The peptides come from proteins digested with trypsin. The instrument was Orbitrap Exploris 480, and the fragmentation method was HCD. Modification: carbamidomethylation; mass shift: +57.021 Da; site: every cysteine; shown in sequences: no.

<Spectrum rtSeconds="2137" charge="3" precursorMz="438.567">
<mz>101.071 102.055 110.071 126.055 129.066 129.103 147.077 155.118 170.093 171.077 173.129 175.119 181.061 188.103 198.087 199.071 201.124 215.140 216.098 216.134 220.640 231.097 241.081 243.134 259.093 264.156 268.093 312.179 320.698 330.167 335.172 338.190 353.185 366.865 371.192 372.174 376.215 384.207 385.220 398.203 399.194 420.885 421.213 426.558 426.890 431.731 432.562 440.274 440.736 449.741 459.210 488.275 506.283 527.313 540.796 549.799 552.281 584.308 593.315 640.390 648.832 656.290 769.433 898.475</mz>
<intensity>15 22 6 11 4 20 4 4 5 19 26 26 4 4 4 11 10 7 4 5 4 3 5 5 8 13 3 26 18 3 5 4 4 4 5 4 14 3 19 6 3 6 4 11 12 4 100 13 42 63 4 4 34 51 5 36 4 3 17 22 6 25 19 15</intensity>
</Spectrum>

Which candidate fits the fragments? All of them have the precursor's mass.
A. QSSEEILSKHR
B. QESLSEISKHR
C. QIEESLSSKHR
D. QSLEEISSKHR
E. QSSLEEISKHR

E, peptide QSSLEEISKHR. Looking at matched b and y ions, we get 12 for A, 11 for B, 8 for C, 9 for D and 15 for E.

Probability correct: 99%
Ions assigned: precursor-H2O(3+) = 432.562 | y7(2+) = 449.741 | y7-H2O(2+) = 440.736 | y9(2+) = 549.799 | y8(2+) = 506.283 | y2 = 312.179 | internal SL-CO = 173.129 | y1 = 175.119 | b6-H2O = 656.290 | immonium E = 102.055 | y5 = 640.390 | y6 = 769.433 | y6(2+) = 385.220 | y5(2+) = 320.698 | y10(2+) = 593.315 | y7 = 898.475 | a1 = 101.071 | y6-H2O(2+) = 376.215 | y4(2+) = 264.156 | y3 = 440.274 | b2-NH3 = 199.071 | internal SL = 201.124 | internal EE = 259.093 | internal LE-CO = 215.140 | b4-H2O = 398.203 | immonium H = 110.071 | internal LE = 243.134 | y9-H2O(2+) = 540.796 | internal SK = 216.134 | internal EE-H2O = 241.081 | a2 = 188.103 | b2-H2O = 198.087 | internal SLEE = 459.210 | internal LEE = 372.174 | b2 = 216.098 | y3(2+) = 220.640 | internal EE-CO = 231.097 | internal SLE = 330.167 | y10-H2O(2+) = 584.308